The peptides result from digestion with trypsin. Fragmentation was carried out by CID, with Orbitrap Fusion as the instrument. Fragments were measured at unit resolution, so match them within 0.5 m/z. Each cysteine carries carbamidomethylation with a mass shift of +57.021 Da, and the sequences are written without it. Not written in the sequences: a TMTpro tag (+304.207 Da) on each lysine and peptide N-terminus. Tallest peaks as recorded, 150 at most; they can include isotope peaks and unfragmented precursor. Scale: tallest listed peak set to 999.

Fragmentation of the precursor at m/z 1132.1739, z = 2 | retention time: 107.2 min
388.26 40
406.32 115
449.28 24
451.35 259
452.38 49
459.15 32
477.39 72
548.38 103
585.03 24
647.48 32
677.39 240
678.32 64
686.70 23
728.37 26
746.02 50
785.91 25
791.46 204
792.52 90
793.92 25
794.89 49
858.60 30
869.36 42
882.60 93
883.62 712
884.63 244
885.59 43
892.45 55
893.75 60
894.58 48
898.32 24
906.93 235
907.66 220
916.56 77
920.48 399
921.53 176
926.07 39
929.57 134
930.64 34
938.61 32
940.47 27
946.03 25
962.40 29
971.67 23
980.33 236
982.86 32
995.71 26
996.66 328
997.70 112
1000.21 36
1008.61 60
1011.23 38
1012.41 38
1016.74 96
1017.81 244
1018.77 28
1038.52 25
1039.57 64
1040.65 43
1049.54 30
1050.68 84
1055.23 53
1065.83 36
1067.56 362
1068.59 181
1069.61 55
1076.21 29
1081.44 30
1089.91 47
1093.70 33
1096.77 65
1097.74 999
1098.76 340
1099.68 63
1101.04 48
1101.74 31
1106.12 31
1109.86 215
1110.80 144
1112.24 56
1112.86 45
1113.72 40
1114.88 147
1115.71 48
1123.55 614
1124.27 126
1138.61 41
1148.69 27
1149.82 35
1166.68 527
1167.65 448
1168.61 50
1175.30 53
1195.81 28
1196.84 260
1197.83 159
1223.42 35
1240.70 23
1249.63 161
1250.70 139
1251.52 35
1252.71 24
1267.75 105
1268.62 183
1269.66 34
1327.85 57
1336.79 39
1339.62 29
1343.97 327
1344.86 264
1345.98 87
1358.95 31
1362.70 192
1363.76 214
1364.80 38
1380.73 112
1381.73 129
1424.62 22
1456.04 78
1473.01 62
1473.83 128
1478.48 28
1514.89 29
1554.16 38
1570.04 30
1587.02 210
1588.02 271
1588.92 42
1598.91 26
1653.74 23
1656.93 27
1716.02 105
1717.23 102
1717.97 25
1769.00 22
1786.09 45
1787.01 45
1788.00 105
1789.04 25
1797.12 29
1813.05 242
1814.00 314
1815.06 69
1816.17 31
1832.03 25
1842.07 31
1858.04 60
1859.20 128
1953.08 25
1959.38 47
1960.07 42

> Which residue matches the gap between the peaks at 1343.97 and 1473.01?
For a gap of 129.04, the match is glutamate (E), with residue mass 129.04.

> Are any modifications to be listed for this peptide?
No.

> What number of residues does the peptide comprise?
The peptide is 12 residues long.

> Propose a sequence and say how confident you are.
* TAAENEFVTLKK [0.99]

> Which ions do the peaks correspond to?
b1 = 406.32 | a2 = 449.28 | y1 = 451.35 | y1 M+1 = 452.38 | b2 = 477.39 | b3 = 548.38 | b4 = 677.39 | b4 M+1 = 678.32 | b5 = 791.46 | b5 M+1 = 792.52 | y2 = 883.62 | y2 M+1 = 884.63 | a6 = 892.45 | b6 = 920.48 | b6 M+1 = 921.53 | y11 2+ = 929.57 | y3 = 996.66 | y3 M+1 = 997.70 | a7 = 1039.57 | b7-H2O = 1049.54 | b7 = 1067.56 | b7 M+1 = 1068.59 | y4 = 1097.74 | y4 M+1 = 1098.76 | p-H2O 2+ = 1123.55 | a8 = 1138.61 | b8-H2O = 1148.69 | b8 = 1166.68 | b8 M+1 = 1167.65 | y5 = 1196.84 | y5 M+1 = 1197.83 | b9-H2O = 1249.63 | b9-H2O M+1 = 1250.70 | b9 = 1267.75 | y6 = 1343.97 | y6 M+1 = 1344.86 | b10-H2O = 1362.70 | b10-NH3 = 1363.76 | b10-NH3 M+1 = 1364.80 | b10 = 1380.73 | y7 = 1473.01 | y8-NH3 = 1570.04 | y8 = 1587.02 | y9 = 1716.02 | y10-H2O = 1769.00 | b11 = 1813.05 | b11 M+1 = 1814.00 | y11 = 1858.04

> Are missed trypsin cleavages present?
The peptide has 1, after K11.